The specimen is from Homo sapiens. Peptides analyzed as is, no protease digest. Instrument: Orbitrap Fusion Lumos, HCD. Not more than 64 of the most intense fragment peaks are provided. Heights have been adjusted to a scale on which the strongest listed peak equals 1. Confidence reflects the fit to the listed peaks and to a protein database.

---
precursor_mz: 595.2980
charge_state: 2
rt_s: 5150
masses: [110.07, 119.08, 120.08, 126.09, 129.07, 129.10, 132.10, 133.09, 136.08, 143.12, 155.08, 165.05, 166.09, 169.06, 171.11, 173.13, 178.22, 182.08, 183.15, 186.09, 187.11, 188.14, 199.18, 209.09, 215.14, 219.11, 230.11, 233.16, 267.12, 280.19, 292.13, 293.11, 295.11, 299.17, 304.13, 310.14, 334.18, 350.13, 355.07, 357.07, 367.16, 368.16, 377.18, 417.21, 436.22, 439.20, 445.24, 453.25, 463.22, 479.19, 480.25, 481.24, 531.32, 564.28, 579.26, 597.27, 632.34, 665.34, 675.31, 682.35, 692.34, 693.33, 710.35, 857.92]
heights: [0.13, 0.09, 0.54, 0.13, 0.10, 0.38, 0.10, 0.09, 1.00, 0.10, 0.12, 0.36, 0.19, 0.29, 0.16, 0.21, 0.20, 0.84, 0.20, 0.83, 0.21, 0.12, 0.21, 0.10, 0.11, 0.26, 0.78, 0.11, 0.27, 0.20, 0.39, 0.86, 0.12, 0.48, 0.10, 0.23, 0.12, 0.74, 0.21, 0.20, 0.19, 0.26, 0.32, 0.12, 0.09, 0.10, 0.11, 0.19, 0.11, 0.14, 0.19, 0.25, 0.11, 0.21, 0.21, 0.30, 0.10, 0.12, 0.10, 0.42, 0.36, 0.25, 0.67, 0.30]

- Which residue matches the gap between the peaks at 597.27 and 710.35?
  The match is leucine or isoleucine (L/I): gap 113.08, residue mass 113.08.

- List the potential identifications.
  TQFYGIIGQY
Match probability: 0.99

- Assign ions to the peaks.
  Y immonium at 136.08; y2-NH3 at 293.11; y1 at 182.08; internal-GQ at 186.09; b2 at 230.11; y3-NH3 at 350.13; b6 at 710.35; F immonium at 120.08; internal-IGQ at 299.17; a6 at 682.35; y2-H2O at 292.13; b6-H2O at 692.34; b3 at 377.18; b5 at 597.27; internal-FYG at 368.16; b6-NH3 at 693.33; internal-FYGI at 481.24; y2 at 310.14; b5-H2O at 579.26; y3 at 367.16; y4 at 480.25; internal-GI at 171.11; internal-YGI at 334.18; y4-NH3 at 463.22; internal-QFY at 439.20; internal-GI-CO at 143.12